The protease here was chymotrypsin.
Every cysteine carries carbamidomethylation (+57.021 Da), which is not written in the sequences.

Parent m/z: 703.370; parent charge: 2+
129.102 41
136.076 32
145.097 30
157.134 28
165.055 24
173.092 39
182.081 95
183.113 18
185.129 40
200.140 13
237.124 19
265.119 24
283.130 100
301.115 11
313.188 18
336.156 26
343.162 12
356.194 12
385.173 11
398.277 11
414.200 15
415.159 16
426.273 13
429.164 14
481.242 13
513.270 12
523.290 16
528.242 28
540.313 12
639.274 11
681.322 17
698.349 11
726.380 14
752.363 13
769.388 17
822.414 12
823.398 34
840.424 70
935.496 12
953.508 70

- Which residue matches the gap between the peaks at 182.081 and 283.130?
  They sit 101.049 apart, and that matches threonine (T) (residue mass 101.048).

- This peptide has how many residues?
  14 residues in total.

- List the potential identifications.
  LAAGLNADNLVATY, probability 0.99

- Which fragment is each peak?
  136.076 imm Y, 145.097 internal-AT-CO, 157.134 a2, 173.092 internal-AT, 182.081 y1, 185.129 b2, 265.119 y2-H2O, 283.130 y2, 301.115 internal-NAD, 313.188 b4, 336.156 y3-H2O, 343.162 internal-DNL, 356.194 internal-AGLN, 398.277 a5, 414.200 internal-LNAD, 415.159 internal-NADN, 426.273 b5, 523.290 b6-NH3, 540.313 b6, 726.380 b8, 822.414 b9-H2O, 823.398 b9-NH3, 840.424 b9, 935.496 b10-H2O, 953.508 b10

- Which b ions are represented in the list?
  b2, b4, b5, b6, b8, b9 and b10.

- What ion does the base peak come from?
  What appears at m/z 283.130 is y2, namely the last 2 residues (TY), charge 1+.

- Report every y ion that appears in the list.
  y1 and y2.